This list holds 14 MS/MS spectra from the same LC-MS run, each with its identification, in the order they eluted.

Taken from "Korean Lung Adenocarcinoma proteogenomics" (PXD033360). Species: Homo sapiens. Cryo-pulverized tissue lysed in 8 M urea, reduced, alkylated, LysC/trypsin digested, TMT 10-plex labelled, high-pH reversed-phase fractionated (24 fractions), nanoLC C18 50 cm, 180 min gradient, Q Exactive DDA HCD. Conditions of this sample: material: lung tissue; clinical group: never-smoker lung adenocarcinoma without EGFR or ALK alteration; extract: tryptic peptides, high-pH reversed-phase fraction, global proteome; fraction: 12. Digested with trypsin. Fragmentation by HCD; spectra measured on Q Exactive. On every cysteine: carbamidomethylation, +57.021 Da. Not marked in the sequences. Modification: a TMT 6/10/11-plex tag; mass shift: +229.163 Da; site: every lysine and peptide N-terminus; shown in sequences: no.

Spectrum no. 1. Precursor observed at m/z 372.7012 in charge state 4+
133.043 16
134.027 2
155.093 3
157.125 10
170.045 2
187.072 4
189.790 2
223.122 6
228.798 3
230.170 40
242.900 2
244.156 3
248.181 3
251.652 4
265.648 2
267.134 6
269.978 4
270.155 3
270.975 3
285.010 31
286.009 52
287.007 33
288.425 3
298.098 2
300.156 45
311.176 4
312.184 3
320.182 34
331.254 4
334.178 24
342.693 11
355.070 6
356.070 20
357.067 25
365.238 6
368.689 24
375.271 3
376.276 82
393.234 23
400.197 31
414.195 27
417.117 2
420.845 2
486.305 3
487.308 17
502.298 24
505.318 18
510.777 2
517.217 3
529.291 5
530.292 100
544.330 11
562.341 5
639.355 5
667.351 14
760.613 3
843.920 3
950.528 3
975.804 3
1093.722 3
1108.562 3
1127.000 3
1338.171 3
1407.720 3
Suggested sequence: YHHCVGEK, probability 0.99
Mods: only the fixed ones | Cleavages seen: 7 of 7 | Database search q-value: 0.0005 | From protein: 5'(3')-deoxyribonucleotidase, cytosolic type (NT5C, Q8TCD5)
Interpreted peaks: 530.292: b2, 376.276: y1, 230.170: tag ion, 414.195: b4++, 334.178: b3++, 502.298: a2, 393.234: b1, 505.318: y2, 487.308: y2-H2O, 133.043: imm. C(cam), 667.351: b3, 544.330: y3-H2O, 223.122: b3+++, 365.238: a1, 639.355: a3, 562.341: y3, 187.072: internal GE, 244.156: y2-H2O++, 298.098: internal HC, 265.648: b2++

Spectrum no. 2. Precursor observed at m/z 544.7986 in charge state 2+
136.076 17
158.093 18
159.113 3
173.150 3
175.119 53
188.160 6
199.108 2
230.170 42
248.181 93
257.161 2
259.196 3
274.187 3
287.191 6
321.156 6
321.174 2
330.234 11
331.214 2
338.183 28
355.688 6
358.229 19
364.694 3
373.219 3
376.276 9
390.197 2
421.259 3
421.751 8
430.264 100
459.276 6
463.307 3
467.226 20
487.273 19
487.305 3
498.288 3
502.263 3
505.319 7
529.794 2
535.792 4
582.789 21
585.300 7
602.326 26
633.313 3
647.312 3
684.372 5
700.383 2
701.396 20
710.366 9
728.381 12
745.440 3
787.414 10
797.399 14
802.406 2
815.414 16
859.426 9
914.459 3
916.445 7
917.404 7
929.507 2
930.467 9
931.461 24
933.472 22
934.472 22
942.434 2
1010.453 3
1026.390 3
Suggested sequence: GAEGPSSVR, probability 0.99
Mods: only the fixed ones | Cleavages seen: 6 of 8 | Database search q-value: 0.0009 | From protein: Ephrin type-B receptor 4 (EPHB4, P54760)
Interpreted peaks: 175.119: y1, 230.170: tag ion, 602.326: y6, 358.229: b2, 487.273: b3, 158.093: y1-NH3, 815.414: b7, 797.399: b7-H2O, 728.381: b6, 330.234: a2, 787.414: a7, 710.366: b6-H2O, 585.300: y6-NH3, 287.191: b1, 459.276: a3, 535.792: prec-H2O++, 259.196: a1, 274.187: y2, 802.406: y8, 257.161: y2-NH3, 700.383: a6

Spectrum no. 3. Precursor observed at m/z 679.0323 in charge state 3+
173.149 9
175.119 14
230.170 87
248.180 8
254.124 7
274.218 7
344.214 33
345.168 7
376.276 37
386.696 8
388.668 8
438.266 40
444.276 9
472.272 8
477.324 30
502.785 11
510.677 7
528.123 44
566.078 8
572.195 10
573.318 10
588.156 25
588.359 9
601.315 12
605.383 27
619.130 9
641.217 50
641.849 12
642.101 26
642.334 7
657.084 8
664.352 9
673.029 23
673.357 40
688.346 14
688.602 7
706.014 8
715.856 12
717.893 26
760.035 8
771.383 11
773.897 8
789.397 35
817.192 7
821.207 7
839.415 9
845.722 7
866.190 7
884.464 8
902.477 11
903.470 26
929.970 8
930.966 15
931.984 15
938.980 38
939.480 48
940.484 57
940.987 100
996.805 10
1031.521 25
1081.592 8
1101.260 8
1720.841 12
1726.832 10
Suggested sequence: NQESTLEENRQTK, probability 0.99
Mods: only the fixed ones | Cleavages seen: 11 of 12 | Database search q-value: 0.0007 | From protein: G protein-regulated inducer of neurite outgrowth 3 (GPRIN3, Q6ZVF9)
Interpreted peaks: 230.170: tag ion, 438.266: y5++, 673.357: prec-NH3+++, 376.276: y1, 789.397: b5, 344.214: b1, 477.324: y2, 605.383: y3, 717.893: y10++, 1031.521: b7, 673.029: prec-H2O+++, 688.346: b4, 601.315: b3, 715.856: b10++, 502.785: y6++, 771.383: b5-H2O, 902.477: b6, 573.318: a3, 588.359: y3-NH3, 444.276: a2, 884.464: b6-H2O, 472.272: b2, 773.897: y11-NH3++

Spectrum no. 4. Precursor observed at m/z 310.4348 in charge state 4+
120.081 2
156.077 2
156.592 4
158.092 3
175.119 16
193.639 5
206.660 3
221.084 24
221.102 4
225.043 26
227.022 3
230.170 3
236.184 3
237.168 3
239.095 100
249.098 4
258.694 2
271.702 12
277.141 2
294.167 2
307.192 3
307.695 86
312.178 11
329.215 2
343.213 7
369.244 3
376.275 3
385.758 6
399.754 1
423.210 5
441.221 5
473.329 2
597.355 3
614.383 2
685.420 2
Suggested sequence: RLDALEHR, probability 0.99
Mods: only the fixed ones | Cleavages seen: 6 of 7 | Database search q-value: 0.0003 | From protein: MICAL-like protein 1 (MICALL1, Q8N3F8)
Interpreted peaks: 307.695: b3++, 175.119: y1, 312.178: y2, 343.213: b4++, 193.639: b1++, 423.210: y3-H2O, 441.221: y3, 156.592: y2++, 597.355: b3-NH3, 230.170: tag ion, 158.092: y1-NH3, 614.383: b3, 685.420: b4, 294.167: y2-H2O, 399.754: b5++

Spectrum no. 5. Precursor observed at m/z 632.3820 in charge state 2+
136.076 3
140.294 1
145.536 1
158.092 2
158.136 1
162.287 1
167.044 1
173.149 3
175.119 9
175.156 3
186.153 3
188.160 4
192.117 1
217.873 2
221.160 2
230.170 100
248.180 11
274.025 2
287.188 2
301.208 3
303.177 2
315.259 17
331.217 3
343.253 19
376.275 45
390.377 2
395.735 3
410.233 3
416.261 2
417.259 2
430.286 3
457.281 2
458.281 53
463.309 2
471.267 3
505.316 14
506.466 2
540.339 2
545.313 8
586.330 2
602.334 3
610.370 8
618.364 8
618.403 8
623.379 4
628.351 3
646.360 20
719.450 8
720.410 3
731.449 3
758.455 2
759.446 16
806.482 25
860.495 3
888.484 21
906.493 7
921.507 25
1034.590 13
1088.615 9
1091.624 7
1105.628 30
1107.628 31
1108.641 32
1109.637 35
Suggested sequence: LDSTLEK, probability 0.99
Mods: only the fixed ones | Cleavages seen: 6 of 6 | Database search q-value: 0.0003 | From protein: Mitochondrial inner membrane m-AAA protease component AFG3L2 (AFG3L2, Q9Y4W6)
Interpreted peaks: 230.170: tag ion, 458.281: b2, 376.275: y1, 921.507: y6, 806.482: y5, 888.484: b6, 646.360: b4, 343.253: b1, 315.259: a1, 759.446: b5, 505.316: y2, 545.313: b3, 719.450: y4, 618.403: y3, 618.364: a4, 623.379: prec-H2O++, 731.449: a5, 628.351: b4-H2O, 860.495: a6, 430.286: a2

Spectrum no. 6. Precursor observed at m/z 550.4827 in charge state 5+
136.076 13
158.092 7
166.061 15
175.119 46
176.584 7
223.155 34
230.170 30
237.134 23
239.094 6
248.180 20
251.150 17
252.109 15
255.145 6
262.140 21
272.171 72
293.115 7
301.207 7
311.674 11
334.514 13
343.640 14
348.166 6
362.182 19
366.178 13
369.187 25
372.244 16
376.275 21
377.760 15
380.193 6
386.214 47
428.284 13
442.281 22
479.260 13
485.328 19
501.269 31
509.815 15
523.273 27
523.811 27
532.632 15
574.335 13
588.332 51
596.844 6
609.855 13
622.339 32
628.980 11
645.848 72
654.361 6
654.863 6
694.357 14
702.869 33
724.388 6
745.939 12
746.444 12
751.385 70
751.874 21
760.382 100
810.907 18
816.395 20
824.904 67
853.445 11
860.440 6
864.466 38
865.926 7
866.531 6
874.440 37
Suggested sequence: AALIREYEDNDEVHIEVHNPR, probability 0.99
Mods: only the fixed ones | Cleavages seen: 19 of 20 | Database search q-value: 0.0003 | From protein: Cleavage and polyadenylation specificity factor subunit 3 (CPSF3, Q9UKF6)
Interpreted peaks: 760.382: b11++, 272.171: y2, 645.848: b9++, 751.385: y6, 824.904: b12++, 588.332: b8++, 386.214: y3, 175.119: y1, 864.466: y7, 874.440: b13++, 223.155: internal HI-CO, 702.869: b10++, 622.339: y5, 501.269: y8++, 230.170: tag ion, 523.811: b7++, 523.273: y4, 369.187: y3-NH3, 237.134: internal VH, 442.281: b6++, 262.140: y4++, 751.874: b11-NH3++, 816.395: b12-NH3++, 485.328: b3, 362.182: internal HIE-H2O, 251.150: internal HI, 372.244: b2, 377.760: b5++, 252.109: internal HN, 694.357: b10-NH3++, 334.514: y8+++, 136.076: imm. Y, 479.260: internal EVHI, 366.178: internal EVH, 628.980: b14+++, 311.674: y5++, 158.092: y1-NH3, 293.115: internal EY, 865.926: b13-NH3++, 301.207: b1, 348.166: internal EVH-H2O, 255.145: y2-NH3, 380.193: internal HIE, 866.531: b6-NH3

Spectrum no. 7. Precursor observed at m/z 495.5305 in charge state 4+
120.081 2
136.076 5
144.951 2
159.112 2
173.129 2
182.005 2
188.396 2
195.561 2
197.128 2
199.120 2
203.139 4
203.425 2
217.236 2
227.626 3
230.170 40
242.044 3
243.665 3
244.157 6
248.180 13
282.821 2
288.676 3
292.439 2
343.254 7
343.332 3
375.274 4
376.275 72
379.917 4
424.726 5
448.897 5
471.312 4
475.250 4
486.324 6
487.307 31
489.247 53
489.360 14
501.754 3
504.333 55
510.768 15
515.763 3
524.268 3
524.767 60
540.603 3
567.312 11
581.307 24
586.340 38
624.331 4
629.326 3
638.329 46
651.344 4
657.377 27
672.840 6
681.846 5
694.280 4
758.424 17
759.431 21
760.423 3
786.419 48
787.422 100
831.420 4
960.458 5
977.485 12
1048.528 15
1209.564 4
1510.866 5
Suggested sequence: REFGEEALNSLQK, probability 0.99
Mods: only the fixed ones | Cleavages seen: 8 of 12 | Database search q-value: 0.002 | From protein: ADP-ribose pyrophosphatase, mitochondrial (NUDT9, Q9BW91)
Interpreted peaks: 376.275: y1, 524.767: b7++, 504.333: y2, 489.247: b6++, 638.329: b9++, 230.170: tag ion, 487.307: y2-NH3, 581.307: b8++, 1048.528: b7, 977.485: b6, 244.157: y2-NH3++, 486.324: y2-H2O, 672.840: b10-H2O++, 960.458: b6-NH3, 424.726: b5++, 681.846: b10++, 831.420: b5-NH3, 515.763: b7-H2O++, 629.326: b9-H2O++, 120.081: imm. F

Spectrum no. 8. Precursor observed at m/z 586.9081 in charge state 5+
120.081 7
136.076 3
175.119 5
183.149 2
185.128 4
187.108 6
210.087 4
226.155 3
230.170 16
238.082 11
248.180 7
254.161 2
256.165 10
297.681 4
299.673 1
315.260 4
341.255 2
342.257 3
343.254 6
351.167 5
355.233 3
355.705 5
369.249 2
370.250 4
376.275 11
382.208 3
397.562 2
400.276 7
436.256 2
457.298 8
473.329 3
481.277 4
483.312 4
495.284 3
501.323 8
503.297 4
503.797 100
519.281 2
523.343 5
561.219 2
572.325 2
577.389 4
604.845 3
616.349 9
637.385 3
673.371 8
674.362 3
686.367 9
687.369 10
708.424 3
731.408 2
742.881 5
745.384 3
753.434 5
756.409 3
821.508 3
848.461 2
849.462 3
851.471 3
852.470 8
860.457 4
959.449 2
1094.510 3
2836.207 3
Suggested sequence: IGTDGTQVAM[+15.9949]VQFTDDPRTEFK, probability 0.90
Mods: oxidation on M10 | Cleavages seen: 10 of 21 | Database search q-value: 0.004 | From protein: Collagen alpha-1(XIV) chain (COL14A1, Q05707)
Interpreted peaks: 503.797: y6++, 230.170: tag ion, 376.275: y1, 616.349: b4, 673.371: b5, 501.323: b3, 400.276: b2, 120.081: imm. F, 343.254: b1, 523.343: y2, 742.881: y10++, 753.434: y4, 483.312: b3-H2O, 315.260: a1, 495.284: y6-NH3++, 473.329: a3, 756.409: b6-H2O, 254.161: internal PR

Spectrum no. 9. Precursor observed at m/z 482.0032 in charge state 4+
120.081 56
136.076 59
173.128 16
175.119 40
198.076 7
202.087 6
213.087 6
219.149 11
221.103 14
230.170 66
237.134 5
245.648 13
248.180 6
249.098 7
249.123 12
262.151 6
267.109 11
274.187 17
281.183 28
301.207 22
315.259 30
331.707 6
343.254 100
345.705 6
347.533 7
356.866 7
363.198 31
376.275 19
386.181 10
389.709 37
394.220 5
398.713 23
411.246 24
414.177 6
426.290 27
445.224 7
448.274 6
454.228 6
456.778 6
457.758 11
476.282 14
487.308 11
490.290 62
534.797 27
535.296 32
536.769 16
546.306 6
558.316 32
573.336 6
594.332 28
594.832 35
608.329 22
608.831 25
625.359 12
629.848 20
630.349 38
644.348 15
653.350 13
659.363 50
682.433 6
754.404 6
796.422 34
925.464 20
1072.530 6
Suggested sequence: IM[+15.9949]YTVFEHTFHVR, probability 0.99
Mods: oxidation on M2 | Cleavages seen: 12 of 12 | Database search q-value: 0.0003 | From protein: Glycine--tRNA ligase (GARS1, P41250)
Interpreted peaks: 343.254: b1, 230.170: tag ion, 490.290: b2, 136.076: imm. Y, 120.081: imm. F, 659.363: y5, 175.119: y1, 389.709: y6-H2O++, 796.422: y6, 558.316: y4, 315.259: a1, 426.290: b2-CH4SO, 411.246: y3, 398.713: y6++, 925.464: y7, 274.187: y2, 536.769: y8++, 653.350: b3, 249.123: internal TF, 625.359: a3, 267.109: internal EH, 386.181: internal HTF, 249.098: internal EH-H2O, 1072.530: y8, 454.228: y7-H2O++, 754.404: b4, 414.177: internal FEH, 394.220: y3-NH3, 237.134: internal HV

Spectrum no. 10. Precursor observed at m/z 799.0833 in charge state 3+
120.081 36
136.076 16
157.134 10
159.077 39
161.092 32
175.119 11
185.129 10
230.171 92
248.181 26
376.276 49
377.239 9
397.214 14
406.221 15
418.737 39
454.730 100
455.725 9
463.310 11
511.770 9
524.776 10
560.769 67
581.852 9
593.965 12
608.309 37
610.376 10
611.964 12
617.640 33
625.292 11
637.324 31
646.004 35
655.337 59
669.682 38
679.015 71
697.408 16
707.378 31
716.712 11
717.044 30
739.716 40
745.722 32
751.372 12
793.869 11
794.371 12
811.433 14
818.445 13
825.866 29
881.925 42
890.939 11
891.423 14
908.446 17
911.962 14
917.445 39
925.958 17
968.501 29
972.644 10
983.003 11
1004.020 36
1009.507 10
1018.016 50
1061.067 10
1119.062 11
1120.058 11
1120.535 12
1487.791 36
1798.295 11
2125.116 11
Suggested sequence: FMERDPDELRFNAIALSAA, probability 0.99
Mods: only the fixed ones | Cleavages seen: 9 of 18 | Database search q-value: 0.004 | From protein: Ubiquitin carboxyl-terminal hydrolase isozyme L3 (UCHL3, P15374)
Interpreted peaks: 454.730: b5++, 230.171: tag ion, 560.769: b7++, 1018.016: b15++, 881.925: b12-NH3++, 917.445: b13-NH3++, 1487.791: y14, 120.081: imm. F, 161.092: y2, 637.324: b3, 908.446: b5, 925.958: b13++, 397.214: b4++, 891.423: b5-NH3, 1120.535: b7, 751.372: b10-NH3++, 625.292: b8++, 1009.507: b15-NH3++, 377.239: b1

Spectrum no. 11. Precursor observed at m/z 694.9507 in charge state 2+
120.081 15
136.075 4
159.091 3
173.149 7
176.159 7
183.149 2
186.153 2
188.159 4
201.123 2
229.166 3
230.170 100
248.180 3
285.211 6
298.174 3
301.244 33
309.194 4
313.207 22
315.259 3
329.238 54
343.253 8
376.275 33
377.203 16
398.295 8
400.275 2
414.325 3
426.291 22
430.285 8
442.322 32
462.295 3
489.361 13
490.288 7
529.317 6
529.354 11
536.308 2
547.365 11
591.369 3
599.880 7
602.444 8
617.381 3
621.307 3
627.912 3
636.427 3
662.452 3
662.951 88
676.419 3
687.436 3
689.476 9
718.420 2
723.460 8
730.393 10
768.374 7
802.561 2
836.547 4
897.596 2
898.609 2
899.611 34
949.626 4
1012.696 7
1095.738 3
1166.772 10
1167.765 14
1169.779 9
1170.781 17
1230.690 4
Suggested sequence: M[+15.9949]LPLSLLK, probability 0.99
Mods: oxidation on M1 | Cleavages seen: 7 of 7 | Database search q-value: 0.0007 | From protein: U6 snRNA-associated Sm-like protein LSm4 (LSM4, Q9Y4Z0)
Interpreted peaks: 230.170: tag ion, 662.951: prec-CH4SO++, 899.611: y6, 376.275: y1, 426.291: b2-CH4SO, 377.203: b1, 489.361: y2, 689.476: y4, 602.444: y3, 723.460: b5-CH4SO, 490.288: b2, 1012.696: y7, 836.547: b6-CH4SO, 949.626: b7-CH4SO, 636.427: b4-CH4SO, 462.295: a2, 802.561: y5

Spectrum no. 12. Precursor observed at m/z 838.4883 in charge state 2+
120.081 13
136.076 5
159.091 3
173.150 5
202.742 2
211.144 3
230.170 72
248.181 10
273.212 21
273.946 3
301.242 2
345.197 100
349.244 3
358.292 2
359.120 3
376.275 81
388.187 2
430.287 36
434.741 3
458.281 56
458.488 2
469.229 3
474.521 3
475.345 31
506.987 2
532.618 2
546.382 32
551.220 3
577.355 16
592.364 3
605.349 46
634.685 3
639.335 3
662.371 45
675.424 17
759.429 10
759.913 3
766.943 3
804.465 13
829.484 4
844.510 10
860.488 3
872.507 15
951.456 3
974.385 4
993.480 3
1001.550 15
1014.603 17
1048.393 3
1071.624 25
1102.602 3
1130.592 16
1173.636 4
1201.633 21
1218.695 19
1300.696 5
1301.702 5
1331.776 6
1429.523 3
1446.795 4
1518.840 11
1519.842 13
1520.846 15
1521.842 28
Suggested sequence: DIFGPLEEAVK, probability 0.99
Mods: only the fixed ones | Cleavages seen: 10 of 10 | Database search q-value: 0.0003 | From protein: Guanylate-binding protein 5 (GBP5, Q96PP8)
Interpreted peaks: 345.197: b1, 376.275: y1, 230.170: tag ion, 458.281: b2, 605.349: b3, 662.371: b4, 430.287: a2, 546.382: y3, 475.345: y2, 1071.624: y8, 1201.633: b9, 1218.695: y9, 1014.603: y7, 675.424: y4, 577.355: a3, 1130.592: b8, 1001.550: b7, 872.507: b6, 804.465: y5, 120.081: imm. F, 844.510: a6, 759.429: b5, 1331.776: y10, 1301.702: b10 iso1, 1300.696: b10, 1173.636: a9, 829.484: prec-H2O++, 211.144: internal PL, 1102.602: a8, 639.335: internal PLEEAV, 469.229: internal PLEE

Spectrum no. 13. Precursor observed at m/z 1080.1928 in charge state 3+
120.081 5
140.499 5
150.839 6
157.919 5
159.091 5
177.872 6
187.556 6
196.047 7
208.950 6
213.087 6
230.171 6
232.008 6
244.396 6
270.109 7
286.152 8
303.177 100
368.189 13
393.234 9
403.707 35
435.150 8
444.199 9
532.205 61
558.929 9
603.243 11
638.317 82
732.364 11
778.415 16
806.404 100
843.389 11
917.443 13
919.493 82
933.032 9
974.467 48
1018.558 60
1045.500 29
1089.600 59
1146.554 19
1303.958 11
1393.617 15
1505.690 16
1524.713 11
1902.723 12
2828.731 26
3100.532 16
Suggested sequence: YMNPAIVAPDGFDIIDMTAGGQINSDQR, probability 0.90
Mods: only the fixed ones | Cleavages seen: 13 of 27 | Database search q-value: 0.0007 | From protein: Ras GTPase-activating-like protein IQGAP2 (IQGAP2, Q13576)
Interpreted peaks: 806.404: b5, 303.177: y2, 638.317: b3, 919.493: b6, 532.205: internal PDGFD, 1018.558: b7, 1089.600: b8, 974.467: y9, 1045.500: y10, 1146.554: y11, 1505.690: y14, 778.415: a5, 917.443: y8, 732.364: y6, 843.389: y7-NH3, 393.234: b1, 435.150: internal DGFD, 286.152: y2-NH3, 270.109: internal PDG, 213.087: internal PD, 230.171: tag ion, 120.081: imm. F

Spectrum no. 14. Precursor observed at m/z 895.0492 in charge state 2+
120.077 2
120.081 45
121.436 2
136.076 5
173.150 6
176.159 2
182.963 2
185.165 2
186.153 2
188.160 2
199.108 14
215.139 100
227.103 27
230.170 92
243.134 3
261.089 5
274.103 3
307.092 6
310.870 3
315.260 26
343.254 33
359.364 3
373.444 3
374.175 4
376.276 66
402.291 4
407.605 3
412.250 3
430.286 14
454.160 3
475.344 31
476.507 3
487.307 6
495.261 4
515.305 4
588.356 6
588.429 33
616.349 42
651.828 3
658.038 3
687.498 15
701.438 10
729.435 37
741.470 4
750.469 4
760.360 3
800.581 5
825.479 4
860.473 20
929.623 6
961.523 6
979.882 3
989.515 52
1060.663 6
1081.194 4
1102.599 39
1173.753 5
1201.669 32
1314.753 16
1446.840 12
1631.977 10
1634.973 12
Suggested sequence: ISGEIMELVLVK, probability 0.99
Mods: only the fixed ones | Cleavages seen: 11 of 11 | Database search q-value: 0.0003 | From protein: Intermembrane lipid transfer protein VPS13C (VPS13C, Q709C8)
Interpreted peaks: 215.139: internal EI-CO, 230.170: tag ion, 376.276: y1, 989.515: b7, 616.349: b4, 1102.599: b8, 729.435: b5, 343.254: b1, 588.429: y3, 1201.669: b9, 475.344: y2, 315.260: a1, 860.473: b6, 1314.753: b10, 687.498: y4, 430.286: b2, 1446.840: y11, 701.438: a5, 588.356: a4, 487.307: b3, 1060.663: y7, 961.523: a7, 929.623: y6, 1173.753: y8, 261.089: internal ME, 800.581: y5, 374.175: internal EIM, 402.291: a2, 243.134: internal EI, 274.103: internal SGE